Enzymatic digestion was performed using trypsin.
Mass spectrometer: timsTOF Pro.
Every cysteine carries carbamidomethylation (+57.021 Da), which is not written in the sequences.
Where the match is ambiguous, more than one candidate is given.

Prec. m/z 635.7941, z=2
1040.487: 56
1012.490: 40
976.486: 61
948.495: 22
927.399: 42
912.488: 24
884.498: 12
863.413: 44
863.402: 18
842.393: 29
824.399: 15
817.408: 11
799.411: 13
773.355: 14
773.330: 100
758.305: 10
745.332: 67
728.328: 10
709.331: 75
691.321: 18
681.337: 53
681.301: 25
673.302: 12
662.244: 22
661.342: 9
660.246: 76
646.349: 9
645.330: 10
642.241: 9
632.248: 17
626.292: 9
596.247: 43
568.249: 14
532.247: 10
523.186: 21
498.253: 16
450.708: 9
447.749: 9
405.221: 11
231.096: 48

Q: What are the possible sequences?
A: M(ox)M(ox)LDHLPGLPD (99%)

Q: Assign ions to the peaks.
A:
m/z 773.33: b6
m/z 660.25: b5
m/z 709.33: b6-CH4SO
m/z 745.33: a6
m/z 976.49: b9-CH4SO
m/z 1040.49: b9
m/z 231.10: y2
m/z 863.41: y8
m/z 596.25: b5-CH4SO
m/z 927.40: b8
m/z 1012.49: a9
m/z 523.19: b4
m/z 863.40: b8-CH4SO
m/z 632.25: a5
m/z 498.25: y5
m/z 405.22: internal HLPG
m/z 642.24: b5-H2O

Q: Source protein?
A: Cadherin domain-containing protein (A0A8C2BPD3, Cyprinus carpio), residues 346 to 356; the same sequence is also encoded elsewhere (other genes: 1).

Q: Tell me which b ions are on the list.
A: b4, b5, b6, b8 and b9.

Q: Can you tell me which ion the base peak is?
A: Assignment for m/z 773.330: b6, i.e. the first 6 residues (MMLDHL), charge 1+.